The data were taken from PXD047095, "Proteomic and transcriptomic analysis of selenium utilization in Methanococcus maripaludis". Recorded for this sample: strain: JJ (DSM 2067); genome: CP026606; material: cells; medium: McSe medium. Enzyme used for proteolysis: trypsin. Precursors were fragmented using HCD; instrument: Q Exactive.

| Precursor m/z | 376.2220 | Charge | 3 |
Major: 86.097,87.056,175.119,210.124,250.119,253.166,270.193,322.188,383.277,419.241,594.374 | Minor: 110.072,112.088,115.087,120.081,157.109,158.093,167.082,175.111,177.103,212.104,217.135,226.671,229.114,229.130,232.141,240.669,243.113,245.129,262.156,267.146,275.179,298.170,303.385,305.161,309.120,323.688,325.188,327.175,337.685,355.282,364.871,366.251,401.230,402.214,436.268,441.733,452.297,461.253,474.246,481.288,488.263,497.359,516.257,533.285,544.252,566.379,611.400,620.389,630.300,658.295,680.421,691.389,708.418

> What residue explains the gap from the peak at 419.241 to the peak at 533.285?
Between the peaks lies a gap of 114.044, matching asparagine (N), for which the residue mass is 114.043.

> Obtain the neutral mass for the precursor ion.
(m/z − 1.00728) × 3 = 1125.644 Da.

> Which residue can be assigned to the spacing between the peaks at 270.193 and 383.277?
The spacing of 113.084 matches leucine or isoleucine (L/I), whose residue mass is 113.084.

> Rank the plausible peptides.
LRIPNNPFR, 0.99

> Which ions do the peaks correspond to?
86.097: imm L/I | 87.056: imm N | 112.088: imm R-NH3 | 120.081: imm F | 157.109: y1-H2O | 158.093: y1-NH3 | 175.119: y1 | 210.124: y3(2+) | 212.104: int(PN) | 217.135: int(PF-CO) | 240.669: b4(2+) | 245.129: int(PF) | 253.166: b2-NH3 | 267.146: y4(2+) | 270.193: b2 | 305.161: y2-NH3 | 322.188: y2 | 325.188: int(IPN) | 355.282: a3 | 366.251: b3-NH3 | 383.277: b3 | 401.230: y3-H2O | 402.214: y3-NH3 | 419.241: y3 | 481.288: int(RIPN) | 516.257: y4-NH3 | 533.285: y4 | 566.379: a5 | 594.374: b5 | 630.300: y5-NH3 | 680.421: a6 | 691.389: b6-NH3 | 708.418: b6

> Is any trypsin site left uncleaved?
Yes; the enzyme missed 1, after R2.

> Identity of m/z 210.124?
At m/z 210.124 the ion is y3(2+), which denotes the last 3 residues (PFR), charge 2+.